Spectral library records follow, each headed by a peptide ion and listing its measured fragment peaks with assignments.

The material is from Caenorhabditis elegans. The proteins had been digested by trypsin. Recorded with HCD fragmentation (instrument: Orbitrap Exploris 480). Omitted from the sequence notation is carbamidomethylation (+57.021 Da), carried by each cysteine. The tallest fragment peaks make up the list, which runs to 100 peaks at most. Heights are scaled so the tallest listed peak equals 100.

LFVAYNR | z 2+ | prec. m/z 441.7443
120.080 / 58 immonium F
129.101 / 3
130.064 / 1
130.086 / 1
136.075 / 6 immonium Y
143.117 / 2 VA-CO internal
147.112 / 3
158.091 / 2 y1-NH3+
171.112 / 2 VA internal
173.128 / 4
175.118 / 8 y1+
207.112 / 1 AY-CO internal
219.148 / 7 FV-CO internal
233.164 / 65 a2+
235.106 / 1 AY internal
247.143 / 3 FV internal
258.144 / 2
261.159 / 29 b2+
261.193 / 2
261.971 / 3
272.134 / 5 y2-NH3+
278.113 / 2 YN internal
282.121 / 1
289.161 / 3 y2+
298.200 / 1
311.665 / 1 y5++
334.177 / 1 VAY internal
334.725 / 9
360.226 / 2 b3+
410.677 / 1
418.171 / 2
419.679 / 2
435.197 / 4 y3-NH3+
437.229 / 2
452.223 / 14 y3+
485.290 / 2
506.237 / 2 y4-NH3+
513.197 / 1
523.260 / 52 y4+
605.304 / 4 y5-NH3+
622.328 / 100 y5+
661.257 / 3
699.401 / 1
736.399 / 3
769.396 / 26 y6+
Confidence: confident